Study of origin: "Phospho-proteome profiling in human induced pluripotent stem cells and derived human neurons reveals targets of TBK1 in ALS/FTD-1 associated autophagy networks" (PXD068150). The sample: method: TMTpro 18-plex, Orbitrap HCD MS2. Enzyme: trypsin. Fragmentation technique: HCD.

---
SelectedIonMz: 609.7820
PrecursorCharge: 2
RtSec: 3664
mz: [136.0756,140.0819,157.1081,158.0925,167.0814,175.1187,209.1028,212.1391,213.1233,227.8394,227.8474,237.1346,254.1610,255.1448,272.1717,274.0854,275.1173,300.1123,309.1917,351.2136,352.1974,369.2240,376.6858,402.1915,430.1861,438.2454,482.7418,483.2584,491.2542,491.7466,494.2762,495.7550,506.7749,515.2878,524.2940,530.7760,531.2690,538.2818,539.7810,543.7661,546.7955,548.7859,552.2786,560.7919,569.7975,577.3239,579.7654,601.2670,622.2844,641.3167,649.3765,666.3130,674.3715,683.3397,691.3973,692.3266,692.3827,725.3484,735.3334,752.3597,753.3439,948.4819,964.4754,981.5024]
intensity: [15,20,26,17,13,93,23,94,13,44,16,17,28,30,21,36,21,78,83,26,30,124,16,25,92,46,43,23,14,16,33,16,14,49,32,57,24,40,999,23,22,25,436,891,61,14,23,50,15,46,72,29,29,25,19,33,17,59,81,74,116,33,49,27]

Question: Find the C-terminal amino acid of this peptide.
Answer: That is arginine (R).

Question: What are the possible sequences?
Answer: (ac)-AC(cam)RPRS(ph)PPR
Conf.: 99%

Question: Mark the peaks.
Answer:
175.1187 y1
272.1717 y2
369.2240 y3
692.3266 y5
274.0854 b2
430.1861 b3
683.3397 b5
157.1081 y1-H2O
158.0925 y1-NH3
254.1610 y2-H2O
255.1448 y2-NH3
351.2136 y3-H2O
352.1974 y3-NH3
438.2454 y4-H3PO4
691.3973 y6-H3PO4
666.3130 b5-NH3
752.3597 b6-H3PO4
376.6858 b6-H3PO4²⁺
402.1915 a3
560.7919 precursor-H3PO4²⁺
601.2670 precursor-NH3²⁺

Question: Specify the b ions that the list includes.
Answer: b2, b3 and b5.

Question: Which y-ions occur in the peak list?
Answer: y1, y2, y3 and y5.

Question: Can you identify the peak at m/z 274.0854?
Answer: Peak m/z 274.0854 -> b2: the first 2 residues (AC), charge 1+.

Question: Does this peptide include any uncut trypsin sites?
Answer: The peptide has 1, after R5.